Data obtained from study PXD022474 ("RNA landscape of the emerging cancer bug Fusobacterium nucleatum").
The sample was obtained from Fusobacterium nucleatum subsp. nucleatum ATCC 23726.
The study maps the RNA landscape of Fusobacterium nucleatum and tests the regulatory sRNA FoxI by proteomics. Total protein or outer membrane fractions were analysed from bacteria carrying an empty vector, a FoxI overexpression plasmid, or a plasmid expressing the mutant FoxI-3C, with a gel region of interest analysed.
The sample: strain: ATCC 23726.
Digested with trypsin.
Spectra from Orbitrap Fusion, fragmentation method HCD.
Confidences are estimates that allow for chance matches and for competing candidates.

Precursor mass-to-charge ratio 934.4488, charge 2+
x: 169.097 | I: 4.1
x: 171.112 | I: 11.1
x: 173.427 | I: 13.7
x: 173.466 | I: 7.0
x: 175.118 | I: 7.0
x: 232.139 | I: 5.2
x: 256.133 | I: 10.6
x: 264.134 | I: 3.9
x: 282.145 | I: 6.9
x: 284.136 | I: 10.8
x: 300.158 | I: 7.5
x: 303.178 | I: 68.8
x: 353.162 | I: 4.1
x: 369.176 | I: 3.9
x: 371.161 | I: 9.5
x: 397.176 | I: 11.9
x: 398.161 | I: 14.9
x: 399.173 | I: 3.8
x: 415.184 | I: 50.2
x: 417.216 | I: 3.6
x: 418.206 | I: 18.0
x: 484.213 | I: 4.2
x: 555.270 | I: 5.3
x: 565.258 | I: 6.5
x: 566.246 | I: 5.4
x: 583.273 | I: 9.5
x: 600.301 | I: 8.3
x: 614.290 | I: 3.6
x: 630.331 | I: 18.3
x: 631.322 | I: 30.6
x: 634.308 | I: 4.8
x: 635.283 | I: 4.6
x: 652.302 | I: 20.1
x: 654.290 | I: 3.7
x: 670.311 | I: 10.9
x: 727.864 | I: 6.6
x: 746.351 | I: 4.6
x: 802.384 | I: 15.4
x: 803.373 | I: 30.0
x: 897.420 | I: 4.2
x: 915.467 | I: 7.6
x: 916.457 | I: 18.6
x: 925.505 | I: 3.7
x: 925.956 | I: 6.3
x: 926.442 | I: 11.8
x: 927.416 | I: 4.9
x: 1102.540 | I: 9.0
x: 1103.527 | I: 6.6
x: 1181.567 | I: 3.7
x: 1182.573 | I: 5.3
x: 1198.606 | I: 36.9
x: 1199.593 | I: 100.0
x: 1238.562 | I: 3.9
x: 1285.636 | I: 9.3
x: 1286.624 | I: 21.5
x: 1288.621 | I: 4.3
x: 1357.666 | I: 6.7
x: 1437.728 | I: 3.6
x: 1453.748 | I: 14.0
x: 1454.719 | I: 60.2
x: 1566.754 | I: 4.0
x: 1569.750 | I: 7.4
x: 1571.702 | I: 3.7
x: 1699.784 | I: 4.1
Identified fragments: {"y1 +R": 175.118, "y2 +G": 232.139, "y3 +A": 303.178, "y4 +N": 417.216, "y6 +NV": 630.331, "y8 +GD": 802.384, "y9 +L": 915.467, "y11 +PW": 1198.606, "y12 +S": 1285.636, "b1 +[Acetyl]-K": 171.112, "b2 +E": 300.158, "b3 +D": 415.184, "b5 +PA": 583.273, "b6 +S": 670.311, "b11": 1238.562, "y11-17": 1181.567, "y12-18^2+": 634.308, "b2-18": 282.145, "b3-18": 397.176, "b3-17": 398.161, "b5-18": 565.258, "b5-17": 566.246, "b6-18": 652.302, "int. PA": 169.097, "y11-17 13C": 1182.573}
Rank 1: [Acetyl]-KEDPASPWLGDNVNAGR (90%)
PTMs: acetylation on the N-terminus; Elemental formula: C80H122N24O28; Calculated mass: 1866.8860 Da; Precursor mass error: -1.6 ppm; Matched intensity: 42%; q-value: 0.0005; Protein match: Major outer membrane protein (HMPREF0397_1003, D5RCR8); Location: 77-93; Observed mass: 1866.883 Da; Order taken from the database: P4-A5, P7-W8, G10-D11, N12-V13